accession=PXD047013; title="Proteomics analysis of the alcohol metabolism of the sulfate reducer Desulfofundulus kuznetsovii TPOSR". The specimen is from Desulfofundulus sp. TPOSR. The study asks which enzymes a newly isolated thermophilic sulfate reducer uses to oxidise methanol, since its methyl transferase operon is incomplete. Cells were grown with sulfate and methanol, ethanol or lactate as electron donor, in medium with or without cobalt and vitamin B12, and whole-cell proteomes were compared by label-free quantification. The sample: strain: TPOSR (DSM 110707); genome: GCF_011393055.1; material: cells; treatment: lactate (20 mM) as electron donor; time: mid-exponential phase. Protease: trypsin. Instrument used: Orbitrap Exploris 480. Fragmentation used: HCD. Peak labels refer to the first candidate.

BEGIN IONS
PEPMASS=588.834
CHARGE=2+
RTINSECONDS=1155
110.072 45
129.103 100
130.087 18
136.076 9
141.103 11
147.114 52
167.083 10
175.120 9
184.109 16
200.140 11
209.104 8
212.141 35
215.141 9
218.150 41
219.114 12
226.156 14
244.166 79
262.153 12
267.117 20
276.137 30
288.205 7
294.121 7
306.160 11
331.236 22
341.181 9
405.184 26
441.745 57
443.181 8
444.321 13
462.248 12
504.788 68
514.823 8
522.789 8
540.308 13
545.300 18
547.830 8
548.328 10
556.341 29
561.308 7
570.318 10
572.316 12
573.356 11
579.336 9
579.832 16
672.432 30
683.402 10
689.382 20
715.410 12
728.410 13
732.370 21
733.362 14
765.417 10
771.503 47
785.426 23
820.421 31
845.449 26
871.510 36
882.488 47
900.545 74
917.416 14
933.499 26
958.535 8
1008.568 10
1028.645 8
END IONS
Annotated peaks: {"y1 +K": 147.114, "y2 +P": 244.166, "y6": 715.410, "y8 +GV": 871.510, "y9 +H": 1008.568, "y9++": 504.788, "y10++ +A": 540.308, "b3 +PAH": 306.160, "b5 +GV": 462.248, "b7 +VQ": 689.382, "b8 +M": 820.421, "b9 +L": 933.499, "y1-H2O": 129.103, "y1-NH3": 130.087, "y2-H2O": 226.156, "a2": 141.103, "p-H2O++": 579.832, "H immonium": 110.072}
Suggested sequence: PAHGVVQMLPK
Match probability: 99%
Molecular formula: C53H89N15O13S
Protein match: Thiosulfate reductase / polysulfide reductase chain A (SAMN02745219_00144, A0A1M6AHT1)
Location: 366-376
Neutral mass: 1175.653 Da
Termini: one end was not made by the enzyme